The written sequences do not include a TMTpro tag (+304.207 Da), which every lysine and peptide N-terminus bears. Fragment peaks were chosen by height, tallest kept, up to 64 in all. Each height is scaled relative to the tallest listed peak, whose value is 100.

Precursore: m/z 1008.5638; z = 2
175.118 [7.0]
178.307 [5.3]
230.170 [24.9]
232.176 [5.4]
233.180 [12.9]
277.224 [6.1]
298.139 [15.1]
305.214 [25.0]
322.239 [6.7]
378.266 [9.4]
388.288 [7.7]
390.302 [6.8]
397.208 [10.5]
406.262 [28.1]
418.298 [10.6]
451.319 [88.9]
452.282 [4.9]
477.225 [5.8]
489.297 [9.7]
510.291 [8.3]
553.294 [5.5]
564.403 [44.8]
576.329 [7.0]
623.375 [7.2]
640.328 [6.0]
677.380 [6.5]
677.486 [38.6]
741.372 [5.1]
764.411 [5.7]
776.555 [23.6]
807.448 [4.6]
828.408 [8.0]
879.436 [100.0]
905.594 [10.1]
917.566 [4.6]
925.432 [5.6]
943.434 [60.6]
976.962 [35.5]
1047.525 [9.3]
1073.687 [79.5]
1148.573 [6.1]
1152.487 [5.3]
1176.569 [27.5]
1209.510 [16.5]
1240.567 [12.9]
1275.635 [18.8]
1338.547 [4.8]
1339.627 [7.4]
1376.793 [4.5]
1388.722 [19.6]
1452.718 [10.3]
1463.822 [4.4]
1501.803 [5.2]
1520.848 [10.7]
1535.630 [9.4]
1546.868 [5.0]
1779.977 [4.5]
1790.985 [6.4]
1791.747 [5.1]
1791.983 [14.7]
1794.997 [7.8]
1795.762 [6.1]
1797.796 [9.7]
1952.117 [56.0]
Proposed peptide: TM(+15.99)STSDPAEVLIK (99%)
Calculated monoisotopic mass: 2015.1106 Da | Precursor error: +1.2 ppm | Matched intensity: 70% | Bonds covered: 11 of 12 | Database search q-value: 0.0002 | Protein: Protein LYRIC (Mtdh, Q80WJ7) | Location: 489-501 | Observed mass: 2015.113 Da
What each peak is: {"b6-CH4SO": 879.436, "y1": 451.319, "y7": 1073.687, "b6": 943.434, "y2": 564.403, "y3": 677.486, "b1": 406.262, "b9-CH4SO": 1176.569, "cleaved tag": 305.214, "y4": 776.555, "b11-CH4SO": 1388.722, "b10-CH4SO": 1275.635, "internal PAE": 298.139, "b9": 1240.567, "internal PAEV": 397.208, "b11": 1452.718, "y5": 905.594, "b2-CH4SO": 489.297, "a1": 378.266, "b8-CH4SO": 1047.525, "internal PAEVL": 510.291, "b5": 828.408, "b10": 1339.627, "internal PAEVLI": 623.375, "b3-CH4SO": 576.329, "b4-CH4SO": 677.380, "b3": 640.328, "b5-CH4SO": 764.411, "b6-H2O": 925.432, "b2": 553.294, "b12-CH4SO": 1501.803, "b4": 741.372, "y12-CH4SO": 1546.868, "y10": 1376.793, "y11": 1463.822}

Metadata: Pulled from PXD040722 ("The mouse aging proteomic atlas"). Sampled organism(s): Mus musculus. Recorded for this sample: strain: C57BL/6J; genotype: wild type; mixed in run: ages 6, 15, 24 and 30 months. The enzyme used for digestion was trypsin. The mass spectrometer used for acquisition was Orbitrap Fusion Lumos.